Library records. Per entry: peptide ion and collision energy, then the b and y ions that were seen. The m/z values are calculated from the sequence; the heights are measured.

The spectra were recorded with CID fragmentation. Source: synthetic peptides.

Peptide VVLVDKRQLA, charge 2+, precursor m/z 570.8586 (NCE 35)
199.144 12 b2
203.139 1 y2
308.200 4 y5^2
312.228 17 b3
327.713 6 b6^2
331.198 2 y3
365.714 5 y6^2
405.763 2 b7^2
411.297 7 b4
415.248 11 y7^2
469.793 9 b8^2
471.790 100 y8^2
487.299 13 y4
521.324 20 y9^2
526.324 44 b5
615.394 40 y5
654.419 3 b6
730.421 39 y6
810.520 16 b7
829.489 26 y7
938.578 3 b8
942.573 26 y8

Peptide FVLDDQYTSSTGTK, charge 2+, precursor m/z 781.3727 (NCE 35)
247.144 52 b2
248.160 6 y2
305.182 3 y3
360.228 48 b3
406.230 3 y4
475.255 84 b4
493.262 16 y5
544.249 6 y10^2
580.294 35 y6
590.282 52 b5
658.304 90 y12^2
681.341 58 y7
707.838 13 y13^2
718.341 58 b6
844.405 42 y8
881.404 65 b7
972.463 39 y9
982.452 39 b8
1069.484 100 b9
1087.490 42 y10
1156.516 16 b10
1202.517 65 y11
1257.563 16 b11
1315.601 81 y12
1415.633 3 b13

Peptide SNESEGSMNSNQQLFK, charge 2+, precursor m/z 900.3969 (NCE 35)
294.181 16 y2
331.125 5 b3
407.265 17 y3
418.157 5 b4
535.324 18 y4
547.199 10 b5
555.274 1 y9^2
598.790 2 y10^2
604.221 4 b6
627.301 3 y11^2
663.382 17 y5
691.253 9 b7
735.338 24 y13^2
777.425 29 y6
799.859 35 y14^2
822.293 15 b8
856.881 3 y15^2
864.457 62 y7
936.336 14 b9
978.500 81 y8
1023.368 6 b10
1109.541 46 y9
1137.411 4 b11
1196.573 33 y10
1253.594 100 y11
1265.470 13 b12
1382.637 26 y12
1393.528 11 b13
1469.669 21 y13
1506.613 16 b14
1598.712 1 y14
1653.681 21 b15

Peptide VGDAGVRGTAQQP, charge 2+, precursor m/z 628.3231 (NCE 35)
272.124 19 b3
343.161 6 b4
372.188 2 y3
400.183 26 b5
457.246 2 y9^2
492.765 5 y10^2
499.251 27 b6
506.762 2 b11^2
550.278 5 y11^2
570.791 3 b12^2
578.789 4 y12^2
601.294 4 y6
757.395 100 y7
856.464 20 y8
913.485 22 y9
984.522 15 y10

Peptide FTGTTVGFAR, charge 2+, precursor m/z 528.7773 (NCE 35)
175.119 7 y1
246.156 9 y2
249.123 26 b2
306.145 2 b3
325.685 2 y6^2
376.208 1 y7^2
393.224 12 y3
404.719 3 y8^2
407.193 14 b4
450.246 64 y4
455.243 9 y9^2
508.240 12 b5
549.314 27 y5
607.309 18 b6
650.362 38 y6
664.330 3 b7
751.410 9 y7
808.431 100 y8
811.398 4 b8
882.436 5 b9
909.479 7 y9

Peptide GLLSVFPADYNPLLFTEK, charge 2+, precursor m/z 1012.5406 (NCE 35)
377.203 5 y3
470.297 4 b5
524.271 8 y4
617.366 9 b6
637.356 3 y5
704.361 10 y12^2
777.896 11 y13^2
847.492 9 y7
870.946 3 y15^2
900.483 2 b9
927.488 3 y16^2
961.535 7 y8
1063.546 2 b10
1124.599 9 y9
1177.589 3 b11
1239.626 5 y10
1310.663 5 y11
1387.726 1 b13
1407.715 100 y12
1500.810 4 b14
1554.784 37 y13
1647.878 3 b15
1653.852 2 y14

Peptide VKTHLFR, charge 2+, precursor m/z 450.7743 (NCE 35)
175.119 3 y1
228.171 23 b2
286.669 2 y4^2
322.187 8 y2
329.218 6 b3
337.193 14 y5^2
401.240 25 y6^2
435.271 9 y3
466.277 2 b4
572.330 30 y4
579.361 4 b5
673.378 100 y5
726.430 4 b6
801.473 3 y6

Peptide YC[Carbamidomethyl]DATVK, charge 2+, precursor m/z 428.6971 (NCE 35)
147.113 4 y1
246.181 3 y2
324.101 30 b2
347.229 8 y3
418.266 10 y4
439.128 6 b3
510.165 2 b4
533.293 100 y5
693.324 42 y6
710.281 3 b6

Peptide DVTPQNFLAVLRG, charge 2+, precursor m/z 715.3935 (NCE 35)
232.140 2 y2
316.150 4 b3
345.224 7 y3
444.293 7 y4
515.330 8 y5
557.822 100 y10^2
608.346 52 y11^2
628.414 6 y6
655.305 2 b6
677.878 17 b12^2
775.482 3 y7
802.373 2 b7
889.525 4 y8
915.457 4 b8
986.494 3 b9
1017.584 1 y9
1085.563 7 b10
1114.637 20 y10
1198.647 5 b11
1215.684 2 y11

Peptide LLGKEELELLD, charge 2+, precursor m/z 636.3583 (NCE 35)
227.175 8 b2
247.129 13 y2
360.213 6 y3
412.292 6 b4
456.755 6 b8^2
489.255 8 y4
513.297 71 b9^2
523.274 2 y9^2
541.334 4 b5
569.840 100 b10^2
579.816 6 y10^2
602.340 5 y5
670.377 10 b6
731.382 1 y6
783.461 21 b7
860.425 2 y7
912.504 38 b8
1025.588 80 b9
1045.541 21 y9

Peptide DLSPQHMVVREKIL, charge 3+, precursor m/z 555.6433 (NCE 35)
229.118 10 b2
245.186 3 y2
316.150 7 b3
428.784 2 y7^2
454.718 2 b8^2
494.305 4 y8^2
502.324 2 y4
504.253 2 b9^2
541.262 2 b5
562.834 5 y9^2
626.863 3 y10^2
646.824 1 b11^2
658.425 3 y5
675.390 100 y11^2
678.321 1 b6
710.872 16 b12^2
718.906 97 y12^2
757.493 2 y6
767.414 13 b13^2
856.561 2 y7
908.429 2 b8
1124.661 1 y9

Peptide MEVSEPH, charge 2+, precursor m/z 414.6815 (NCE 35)
156.077 2 y1
235.106 6 y4^2
253.130 18 y2
261.090 68 b2
284.640 1 y5^2
349.161 5 y6^2
360.159 19 b3
382.172 5 y3
447.191 2 b4
469.204 35 y4
568.273 100 y5
576.233 7 b5
697.315 18 y6